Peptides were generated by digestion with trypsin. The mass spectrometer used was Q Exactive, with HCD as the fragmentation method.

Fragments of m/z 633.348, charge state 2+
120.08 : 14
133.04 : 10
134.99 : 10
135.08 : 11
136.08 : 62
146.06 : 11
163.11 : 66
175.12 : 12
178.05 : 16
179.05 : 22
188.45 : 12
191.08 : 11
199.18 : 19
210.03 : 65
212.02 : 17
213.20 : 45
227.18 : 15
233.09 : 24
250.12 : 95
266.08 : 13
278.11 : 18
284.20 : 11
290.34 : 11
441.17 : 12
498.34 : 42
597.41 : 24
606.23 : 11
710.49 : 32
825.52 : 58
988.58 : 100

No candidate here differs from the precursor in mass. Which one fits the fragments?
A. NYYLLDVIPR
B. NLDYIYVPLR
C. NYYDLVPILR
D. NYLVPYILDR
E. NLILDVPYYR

NYYDLVPILR (C). Ion types: b and y; matched: 5 for A, 1 for B, 8 for C, 3 for D and 1 for E.

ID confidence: 0.99
Peak annotations: 175.12 (y1), 498.34 (y4), 597.41 (y5), 710.49 (y6), 825.52 (y7), 988.58 (y8), 278.11 (b2), 441.17 (b3), 250.12 (a2), 199.18 (int(IL-CO)), 227.18 (int(IL)), 136.08 (immonium Y)